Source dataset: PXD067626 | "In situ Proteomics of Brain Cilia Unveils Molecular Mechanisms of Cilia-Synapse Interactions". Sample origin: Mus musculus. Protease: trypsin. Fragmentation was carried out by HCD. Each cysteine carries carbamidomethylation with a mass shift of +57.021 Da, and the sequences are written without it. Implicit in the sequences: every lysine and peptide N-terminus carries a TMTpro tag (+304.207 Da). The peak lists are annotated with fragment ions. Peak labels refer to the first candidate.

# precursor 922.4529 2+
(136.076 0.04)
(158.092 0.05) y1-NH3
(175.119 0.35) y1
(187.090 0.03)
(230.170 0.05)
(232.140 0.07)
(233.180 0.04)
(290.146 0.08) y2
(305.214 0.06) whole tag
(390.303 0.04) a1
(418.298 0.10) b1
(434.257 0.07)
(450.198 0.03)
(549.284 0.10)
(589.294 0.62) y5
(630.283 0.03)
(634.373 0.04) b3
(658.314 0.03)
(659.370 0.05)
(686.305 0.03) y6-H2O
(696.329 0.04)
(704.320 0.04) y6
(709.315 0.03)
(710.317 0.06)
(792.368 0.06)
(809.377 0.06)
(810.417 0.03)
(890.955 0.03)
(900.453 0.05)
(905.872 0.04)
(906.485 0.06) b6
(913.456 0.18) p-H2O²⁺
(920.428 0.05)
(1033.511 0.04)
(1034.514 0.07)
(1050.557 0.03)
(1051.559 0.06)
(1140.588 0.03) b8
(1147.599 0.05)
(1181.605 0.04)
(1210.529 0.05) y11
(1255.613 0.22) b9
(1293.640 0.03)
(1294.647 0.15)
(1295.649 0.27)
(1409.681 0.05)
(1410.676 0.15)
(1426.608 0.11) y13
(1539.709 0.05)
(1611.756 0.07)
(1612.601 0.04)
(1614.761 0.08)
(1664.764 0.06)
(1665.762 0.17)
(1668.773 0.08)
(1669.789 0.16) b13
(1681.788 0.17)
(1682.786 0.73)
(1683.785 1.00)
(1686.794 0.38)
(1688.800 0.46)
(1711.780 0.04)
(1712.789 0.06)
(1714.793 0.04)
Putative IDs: {"ISESGQFSDGLEDR": "99%"}
Modifications: only the fixed ones; Precursor mass error: -0.4 ppm; Intensity explained: 29%; Bonds covered: 7 of 13; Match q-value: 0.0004; Residues the ladder does not order: S2-E3, S4-Q6, F7-S8, G10-E12
Probable second peptide in the scan: EDNEQLLTQYER [z=2] - 549.284: b2; 696.329: y5; 792.368: b4; 920.428: b5; 1033.511: b6; 1050.557: y8; 1293.640: y10